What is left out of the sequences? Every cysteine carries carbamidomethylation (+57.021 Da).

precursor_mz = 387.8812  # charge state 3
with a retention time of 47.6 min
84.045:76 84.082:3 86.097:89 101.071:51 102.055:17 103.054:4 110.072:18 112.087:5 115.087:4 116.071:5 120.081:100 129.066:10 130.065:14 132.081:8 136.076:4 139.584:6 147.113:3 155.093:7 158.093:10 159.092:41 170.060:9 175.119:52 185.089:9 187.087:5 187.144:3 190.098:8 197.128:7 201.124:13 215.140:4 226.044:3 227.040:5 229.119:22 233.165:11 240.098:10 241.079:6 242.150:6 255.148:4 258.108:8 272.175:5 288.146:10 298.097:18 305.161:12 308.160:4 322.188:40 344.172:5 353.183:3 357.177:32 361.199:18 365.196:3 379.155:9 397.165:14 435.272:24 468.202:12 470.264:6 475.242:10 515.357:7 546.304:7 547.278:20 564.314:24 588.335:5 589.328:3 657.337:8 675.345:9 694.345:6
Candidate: VEQLQEIFR - 99%
Formula: C52H84N14O16
Theoretical neutral mass: 1160.6190 Da
Bond coverage: 7 of 8
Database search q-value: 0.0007
Interpreted peaks:
120.08	imm. F
86.10	imm. L/I
84.05	imm. E-H2O
175.12	y1
101.07	imm. Q
322.19	y2
357.18	b3
564.31	y4
435.27	y3
229.12	b2
102.06	imm. E
201.12	a2
305.16	y2-NH3
240.10	internal EQ-H2O
158.09	y1-NH3
675.35	y5-NH3
258.11	internal EQ
546.30	y4-H2O
242.15	internal QL
470.26	b4
112.09	imm. R-NH3

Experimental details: The digestion used trypsin. The method of fragmentation was HCD.